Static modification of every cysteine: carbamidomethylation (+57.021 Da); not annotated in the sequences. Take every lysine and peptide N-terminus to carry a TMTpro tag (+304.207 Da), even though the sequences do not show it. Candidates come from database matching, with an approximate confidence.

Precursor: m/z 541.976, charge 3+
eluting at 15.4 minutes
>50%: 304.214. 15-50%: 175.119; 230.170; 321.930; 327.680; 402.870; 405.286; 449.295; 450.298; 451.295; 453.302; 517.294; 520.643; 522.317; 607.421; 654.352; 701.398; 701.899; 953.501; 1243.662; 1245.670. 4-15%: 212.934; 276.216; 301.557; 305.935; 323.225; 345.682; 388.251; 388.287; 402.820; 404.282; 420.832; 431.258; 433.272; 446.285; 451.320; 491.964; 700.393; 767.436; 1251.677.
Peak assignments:
175.119: y1 +R
607.421: y2 +K
304.214: y2++
522.317: y6++
517.294: b2-CH4SO
654.352: b3-CH4SO
767.436: b4-CH4SO
953.501: b6-CH4SO
520.643: prec-CH4SO+++
Leading candidate: M[Oxidation]EHIADKR
Conf.: good
Theoretical neutral mass: 1622.9060 Da; Intensity explained: 36%; Bond coverage: 3 of 7; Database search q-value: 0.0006; Protein: ATP-sensitive inward rectifier potassium channel 10 (Kcnj10, P49655); Observed mass: 1622.906 Da

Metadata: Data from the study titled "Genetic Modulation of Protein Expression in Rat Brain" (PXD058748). The sample under study is from Rattus norvegicus. Recorded for this sample: material: whole brain. Enzymatic digestion was performed using trypsin. The instrument was Orbitrap Fusion, and the fragmentation method was HCD.